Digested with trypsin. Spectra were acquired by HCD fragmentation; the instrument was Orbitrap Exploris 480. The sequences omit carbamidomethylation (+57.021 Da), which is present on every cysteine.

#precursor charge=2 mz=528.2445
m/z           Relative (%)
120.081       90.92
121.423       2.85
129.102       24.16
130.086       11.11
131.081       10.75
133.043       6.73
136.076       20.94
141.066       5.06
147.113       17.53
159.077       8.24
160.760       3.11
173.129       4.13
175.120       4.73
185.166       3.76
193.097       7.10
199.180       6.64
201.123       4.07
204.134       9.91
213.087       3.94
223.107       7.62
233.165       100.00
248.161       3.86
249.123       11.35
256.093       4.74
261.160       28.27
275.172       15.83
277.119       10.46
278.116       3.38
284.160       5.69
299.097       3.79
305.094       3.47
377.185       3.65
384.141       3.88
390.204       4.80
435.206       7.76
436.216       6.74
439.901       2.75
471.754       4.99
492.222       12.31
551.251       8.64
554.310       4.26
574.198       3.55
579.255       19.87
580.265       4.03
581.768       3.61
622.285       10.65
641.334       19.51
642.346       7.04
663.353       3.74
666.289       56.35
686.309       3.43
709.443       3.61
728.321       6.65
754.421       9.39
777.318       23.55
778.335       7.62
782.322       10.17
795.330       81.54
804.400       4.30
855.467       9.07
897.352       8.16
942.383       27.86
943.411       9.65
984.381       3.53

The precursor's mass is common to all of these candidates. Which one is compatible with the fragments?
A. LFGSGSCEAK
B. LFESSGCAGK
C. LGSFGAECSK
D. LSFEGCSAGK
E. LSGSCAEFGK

Option B, LFESSGCAGK. b and y ions matched: 4 for A, 10 for B, 2 for C, 6 for D and 4 for E.

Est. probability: 99%
Fragment annotation: 147.11 = y1+ +K; 204.13 = y2+ +G; 275.17 = y3+ +A; 435.21 = y4+ +C; 492.22 = y5+ +G; 579.26 = y6+ +S; 666.29 = y7+ +S; 795.33 = y8+ +E; 261.16 = b2+ +LF; 390.20 = b3+ +E; 129.10 = y1-H2O+; 130.09 = y1-NH3+; 777.32 = y8-H2O+; 233.17 = a2+; 249.12 = int FE-CO; 277.12 = int FE; 305.09 = int SGC; 120.08 = immonium F; 133.04 = immonium C(cam)